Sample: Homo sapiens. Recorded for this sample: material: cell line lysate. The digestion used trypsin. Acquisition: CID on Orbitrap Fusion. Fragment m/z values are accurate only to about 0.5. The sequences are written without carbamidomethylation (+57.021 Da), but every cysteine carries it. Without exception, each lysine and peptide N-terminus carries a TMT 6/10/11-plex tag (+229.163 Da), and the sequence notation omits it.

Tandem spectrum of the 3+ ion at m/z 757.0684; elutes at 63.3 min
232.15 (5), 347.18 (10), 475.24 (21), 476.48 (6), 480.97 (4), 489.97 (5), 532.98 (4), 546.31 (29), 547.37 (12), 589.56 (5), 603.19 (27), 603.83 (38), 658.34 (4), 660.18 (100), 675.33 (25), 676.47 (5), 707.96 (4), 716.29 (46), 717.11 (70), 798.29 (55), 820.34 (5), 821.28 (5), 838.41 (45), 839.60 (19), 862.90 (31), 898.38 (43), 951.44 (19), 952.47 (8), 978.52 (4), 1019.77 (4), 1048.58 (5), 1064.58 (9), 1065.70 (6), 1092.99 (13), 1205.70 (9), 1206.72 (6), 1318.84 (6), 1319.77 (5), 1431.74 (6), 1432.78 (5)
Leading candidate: IYEETLNILLYEAQDGR
Estimated confidence: very strong
Could also be: none
Molecular formula: C99[13C]4H162N23[15N]O33
Theoretical neutral mass: 2268.1841 Da
Precursor error: -0.3 ppm
Share of listed intensity explained: 82%
Bonds covered: 10 of 16
Protein: BTB/POZ domain-containing adapter for CUL3-mediated RhoA degradation protein 3 (KCTD10, Q9H3F6)
Residues: 249-265
Protein's organism: Homo sapiens
Order not fixed by the main ion series: I1-L6, G16-R17
Peak identities: y2 232.15 | y3 347.18 | y4 475.24 | y5 546.31 | y6 675.33 | y7 838.41 | y8 951.44 | y9 1064.58 | y9++ 532.98 | y10++ 589.56 | b6 978.52 | b6++ 489.97 | b8 1205.70 | b8++ 603.83 | b9 1318.84 | b9++ 660.18 | b10 1431.74 | b10++ 716.29 | b11++ 798.29 | b12++ 862.90 | b13++ 898.38 | b15++ 1019.77 | y6-NH3 658.34 | y7-H2O 820.34 | y5 isotope 547.37 | y6 isotope 676.47 | y7 isotope 839.60 | y8 isotope 952.47 | y9 isotope 1065.70 | b8 isotope 1206.72 | b9 isotope 1319.77 | b10 isotope 1432.78